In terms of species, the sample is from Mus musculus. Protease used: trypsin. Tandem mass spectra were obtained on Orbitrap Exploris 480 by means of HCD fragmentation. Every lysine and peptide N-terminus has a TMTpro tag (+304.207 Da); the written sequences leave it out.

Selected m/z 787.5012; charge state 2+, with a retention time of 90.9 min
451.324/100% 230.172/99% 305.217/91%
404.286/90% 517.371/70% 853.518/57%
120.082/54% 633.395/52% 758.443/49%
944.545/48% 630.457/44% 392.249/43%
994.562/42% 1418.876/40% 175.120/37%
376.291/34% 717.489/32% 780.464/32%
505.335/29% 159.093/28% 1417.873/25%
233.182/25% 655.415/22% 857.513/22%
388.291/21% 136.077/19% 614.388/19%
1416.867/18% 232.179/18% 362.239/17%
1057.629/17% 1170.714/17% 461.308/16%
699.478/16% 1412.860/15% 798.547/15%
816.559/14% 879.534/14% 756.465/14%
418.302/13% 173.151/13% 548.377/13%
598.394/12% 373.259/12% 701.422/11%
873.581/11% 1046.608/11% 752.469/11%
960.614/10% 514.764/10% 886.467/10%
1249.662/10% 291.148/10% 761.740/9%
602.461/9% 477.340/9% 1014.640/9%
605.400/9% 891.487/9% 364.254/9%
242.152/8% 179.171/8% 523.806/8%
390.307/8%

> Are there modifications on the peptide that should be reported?
No, none.

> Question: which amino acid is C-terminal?
Lysine, written K.

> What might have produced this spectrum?
VLISVGSYK (firm, 99%)

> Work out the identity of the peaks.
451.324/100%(y1) 230.172/99%(?) 305.217/91%(whole tag)
404.286/90%(b1) 517.371/70%(b2) 853.518/57%(?)
120.082/54%(?) 633.395/52%(?) 758.443/49%(y4)
944.545/48%(y6) 630.457/44%(b3) 392.249/43%(?)
994.562/42%(?) 1418.876/40%(?) 175.120/37%(?)
376.291/34%(a1) 717.489/32%(b4) 780.464/32%(?)
505.335/29%(?) 159.093/28%(?) 1417.873/25%(?)
233.182/25%(?) 655.415/22%(?) 857.513/22%(y5)
388.291/21%(?) 136.077/19%(imm Y) 614.388/19%(y2)
1416.867/18%(?) 232.179/18%(?) 362.239/17%(?)
1057.629/17%(y7) 1170.714/17%(y8) 461.308/16%(?)
699.478/16%(b4-H2O) 1412.860/15%(?) 798.547/15%(b5-H2O)
816.559/14%(b5) 879.534/14%(?) 756.465/14%(?)
418.302/13%(?) 173.151/13%(?) 548.377/13%(?)
598.394/12%(?) 373.259/12%(?) 701.422/11%(y3)
873.581/11%(b6) 1046.608/11%(?) 752.469/11%(?)
960.614/10%(b7) 514.764/10%(?) 886.467/10%(?)
1249.662/10%(?) 291.148/10%(?) 761.740/9%(?)
602.461/9%(a3) 477.340/9%(?) 1014.640/9%(?)
605.400/9%(?) 891.487/9%(?) 364.254/9%(?)
242.152/8%(?) 179.171/8%(?) 523.806/8%(?)
390.307/8%(?)

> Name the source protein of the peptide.
Guanine nucleotide exchange protein SMCR8 (Smcr8, Q3UMB5), residues 410 to 418.

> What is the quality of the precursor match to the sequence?
theoretical_mz=787.4941; error=+9.0 ppm.

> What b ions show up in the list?
b1, b2, b3, b4, b5, b6 and b7.

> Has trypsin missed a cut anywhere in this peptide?
None were missed.